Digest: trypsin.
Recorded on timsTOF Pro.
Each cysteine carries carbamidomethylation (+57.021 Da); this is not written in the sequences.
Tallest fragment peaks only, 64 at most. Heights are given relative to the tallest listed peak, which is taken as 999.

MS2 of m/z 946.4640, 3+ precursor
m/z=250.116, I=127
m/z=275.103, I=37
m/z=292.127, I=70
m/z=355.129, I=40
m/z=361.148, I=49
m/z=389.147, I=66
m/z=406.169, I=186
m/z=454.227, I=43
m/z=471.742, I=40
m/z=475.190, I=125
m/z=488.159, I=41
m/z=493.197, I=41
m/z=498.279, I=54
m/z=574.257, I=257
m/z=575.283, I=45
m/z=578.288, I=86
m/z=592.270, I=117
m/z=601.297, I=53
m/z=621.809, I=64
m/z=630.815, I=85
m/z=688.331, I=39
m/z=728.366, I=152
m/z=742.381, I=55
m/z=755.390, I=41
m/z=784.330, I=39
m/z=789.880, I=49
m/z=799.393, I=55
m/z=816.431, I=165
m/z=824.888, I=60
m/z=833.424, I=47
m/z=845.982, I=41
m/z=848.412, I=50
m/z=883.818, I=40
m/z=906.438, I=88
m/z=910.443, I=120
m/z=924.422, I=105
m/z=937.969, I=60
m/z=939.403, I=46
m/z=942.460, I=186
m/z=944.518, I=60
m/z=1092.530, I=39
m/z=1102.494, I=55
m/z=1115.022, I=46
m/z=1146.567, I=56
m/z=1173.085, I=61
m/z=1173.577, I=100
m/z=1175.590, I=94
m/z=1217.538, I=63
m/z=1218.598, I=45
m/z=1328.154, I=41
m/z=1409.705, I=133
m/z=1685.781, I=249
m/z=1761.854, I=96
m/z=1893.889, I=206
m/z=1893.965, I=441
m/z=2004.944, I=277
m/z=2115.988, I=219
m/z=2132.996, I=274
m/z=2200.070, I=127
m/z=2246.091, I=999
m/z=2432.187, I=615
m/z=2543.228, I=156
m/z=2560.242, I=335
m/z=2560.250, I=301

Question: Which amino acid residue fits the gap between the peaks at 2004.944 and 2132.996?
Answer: The difference is 128.052, which corresponds to glutamine (Q), residue mass 128.059.

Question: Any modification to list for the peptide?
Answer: No, nothing to report.

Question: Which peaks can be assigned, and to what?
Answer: 250.116: a2 | 292.127: YQ internal | 389.147: b3-17 | 406.169: b3 | 471.742: y8^2 | 475.190: b4-18 | 493.197: b4 | 498.279: y4 | 574.257: b5-18 | 592.270: b5 | 688.331: b6-17 | 728.366: y6 | 824.888: y14^2 | 833.424: b7 | 942.460: y8 | 1102.494: y9 | 1115.022: y20-17^2 | 1173.085: y21^2 | 1173.577: y21^2 13C | 1761.854: y15 | 2004.944: y18 | 2115.988: y19-17 | 2132.996: y19 | 2246.091: y20 | 2432.187: y22 | 2543.228: y23-17 | 2560.250: y23

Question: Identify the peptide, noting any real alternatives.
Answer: NYQSVLQDAGLAFITNCVDTESHVR
Reliability: fairly high, 90%

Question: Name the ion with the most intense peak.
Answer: Ion y20 is the peak at m/z 2246.091: the last 20 residues (LQDAGLAFITNCVDTESHVR), charge 1+.

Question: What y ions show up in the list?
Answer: y4, y6, y8, y9, y14, y15, y18, y19, y20, y21, y22 and y23.